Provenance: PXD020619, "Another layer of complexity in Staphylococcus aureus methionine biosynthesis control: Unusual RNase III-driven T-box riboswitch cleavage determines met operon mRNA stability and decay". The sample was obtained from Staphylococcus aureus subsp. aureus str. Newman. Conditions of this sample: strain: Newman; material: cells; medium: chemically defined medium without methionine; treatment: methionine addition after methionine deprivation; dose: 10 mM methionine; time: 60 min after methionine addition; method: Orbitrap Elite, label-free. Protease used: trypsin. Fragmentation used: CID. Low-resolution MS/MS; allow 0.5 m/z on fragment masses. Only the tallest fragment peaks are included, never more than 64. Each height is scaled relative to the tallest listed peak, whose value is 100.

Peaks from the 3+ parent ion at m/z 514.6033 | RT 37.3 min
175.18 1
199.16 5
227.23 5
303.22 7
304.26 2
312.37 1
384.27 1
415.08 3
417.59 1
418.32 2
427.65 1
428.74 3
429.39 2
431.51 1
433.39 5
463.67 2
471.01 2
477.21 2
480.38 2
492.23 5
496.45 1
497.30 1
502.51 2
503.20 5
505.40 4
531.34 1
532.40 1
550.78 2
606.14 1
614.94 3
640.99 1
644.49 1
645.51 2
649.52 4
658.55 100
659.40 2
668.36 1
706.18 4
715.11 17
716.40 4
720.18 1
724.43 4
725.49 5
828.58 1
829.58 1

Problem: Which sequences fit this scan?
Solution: ILSQEDYFDKKR (confidence 99%)

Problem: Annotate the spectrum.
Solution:
ion	m/z
a2+	199.16
b2+	227.23
y2+	303.22
y6++	428.74
y9++	614.94
y10++	658.55
y11++	715.11